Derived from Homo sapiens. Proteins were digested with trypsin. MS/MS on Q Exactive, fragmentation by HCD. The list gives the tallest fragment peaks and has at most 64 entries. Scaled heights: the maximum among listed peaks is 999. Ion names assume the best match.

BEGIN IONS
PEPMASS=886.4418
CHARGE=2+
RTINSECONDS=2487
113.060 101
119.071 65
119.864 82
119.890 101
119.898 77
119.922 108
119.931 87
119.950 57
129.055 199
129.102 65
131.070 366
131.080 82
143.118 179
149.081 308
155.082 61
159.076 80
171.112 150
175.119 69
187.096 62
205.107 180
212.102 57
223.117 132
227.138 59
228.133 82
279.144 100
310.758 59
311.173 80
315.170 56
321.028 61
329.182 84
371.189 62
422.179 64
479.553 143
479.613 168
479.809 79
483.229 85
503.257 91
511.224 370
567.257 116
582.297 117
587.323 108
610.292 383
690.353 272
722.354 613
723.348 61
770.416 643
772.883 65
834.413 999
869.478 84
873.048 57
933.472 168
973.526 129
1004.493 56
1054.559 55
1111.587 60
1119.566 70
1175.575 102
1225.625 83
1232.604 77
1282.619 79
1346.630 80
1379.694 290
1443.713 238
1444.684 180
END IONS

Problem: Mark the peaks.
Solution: {"175.119": "y1", "567.257": "y5", "834.413": "y8", "933.472": "y9", "1175.575": "y13", "1232.604": "y14", "1346.630": "y16", "1443.713": "y17", "722.354": "y17++", "772.883": "y18++", "171.112": "b2", "228.133": "b3", "329.182": "b4", "503.257": "y5-CH4SO", "770.416": "y8-CH4SO", "869.478": "y9-CH4SO", "1054.559": "y12-CH4SO", "1111.587": "y13-CH4SO", "1225.625": "y15-CH4SO", "1379.694": "y17-CH4SO", "690.353": "y17-CH4SO++", "311.173": "b4-H2O", "143.118": "a2", "212.102": "internal-PGG"}

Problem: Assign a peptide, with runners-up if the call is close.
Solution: AVGTPGGGGGGAVPGISAM[Oxidation]SR [0.99]

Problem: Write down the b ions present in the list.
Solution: b2, b3 and b4.